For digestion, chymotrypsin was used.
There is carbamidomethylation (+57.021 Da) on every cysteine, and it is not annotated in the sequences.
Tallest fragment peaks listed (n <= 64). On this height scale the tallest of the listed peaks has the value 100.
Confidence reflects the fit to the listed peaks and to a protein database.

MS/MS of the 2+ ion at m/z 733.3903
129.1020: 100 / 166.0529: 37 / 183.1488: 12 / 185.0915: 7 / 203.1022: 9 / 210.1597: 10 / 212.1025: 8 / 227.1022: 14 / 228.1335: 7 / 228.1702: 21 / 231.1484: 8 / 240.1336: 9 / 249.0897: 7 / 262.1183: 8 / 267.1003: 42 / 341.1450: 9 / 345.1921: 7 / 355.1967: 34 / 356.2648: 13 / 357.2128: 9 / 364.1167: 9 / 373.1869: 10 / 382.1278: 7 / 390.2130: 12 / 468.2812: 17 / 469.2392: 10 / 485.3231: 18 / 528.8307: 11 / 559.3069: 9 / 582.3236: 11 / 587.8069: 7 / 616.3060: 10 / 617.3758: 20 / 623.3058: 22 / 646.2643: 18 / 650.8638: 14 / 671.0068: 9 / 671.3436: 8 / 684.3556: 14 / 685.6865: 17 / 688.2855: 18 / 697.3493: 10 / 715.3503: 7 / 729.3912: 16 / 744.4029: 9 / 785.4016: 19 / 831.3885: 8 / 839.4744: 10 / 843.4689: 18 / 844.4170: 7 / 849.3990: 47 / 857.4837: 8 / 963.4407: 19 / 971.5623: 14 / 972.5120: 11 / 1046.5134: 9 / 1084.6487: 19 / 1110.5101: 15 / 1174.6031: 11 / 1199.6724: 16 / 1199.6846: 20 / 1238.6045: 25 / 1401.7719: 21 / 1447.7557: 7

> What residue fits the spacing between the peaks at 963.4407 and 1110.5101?
For a gap of 147.0694, the match is phenylalanine (F), with residue mass 147.0684.

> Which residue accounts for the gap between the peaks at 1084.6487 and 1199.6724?
Here the gap is 115.0237, a match for aspartate (D) with its residue mass of 115.0269.

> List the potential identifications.
  KVKFNPEKIDTM[Oxidation]	99%

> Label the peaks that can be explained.
166.0529 y1+, 203.1022 y2-CH4SO+, 210.1597 b2-H2O+, 212.1025 int(NP), 227.1022 int(PE), 228.1702 b2+, 249.0897 y2-H2O+, 262.1183 int(FN), 267.1003 y2+, 341.1450 int(NPE), 355.1967 int(PEK), 356.2648 b3+, 357.2128 int(KID), 364.1167 y3-H2O+, 382.1278 y3+, 390.2130 int(KFN), 468.2812 int(PEKI), 469.2392 int(NPEK), 485.3231 b4-H2O+, 559.3069 y5-CH4SO+, 617.3758 b5+, 623.3058 y5+, 650.8638 b11++, 684.3556 int(PEKIDT), 785.4016 y7-CH4SO+, 831.3885 y7-H2O+, 843.4689 b7+, 849.3990 y7+, 963.4407 y8+, 971.5623 b8+, 1046.5134 y9-CH4SO+, 1084.6487 b9+, 1110.5101 y9+, 1174.6031 y10-CH4SO+, 1199.6724 b10+, 1238.6045 y10+

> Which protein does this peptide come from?
Nop domain-containing protein (nol-58, O45012), residues 148 to 159.

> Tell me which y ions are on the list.
y1, y2, y3, y5, y7, y8, y9 and y10.

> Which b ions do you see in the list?
b2, b3, b5, b7, b8, b9, b10 and b11.

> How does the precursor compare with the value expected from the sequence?
m/z (calc) = 733.3896; error = +1.0 ppm.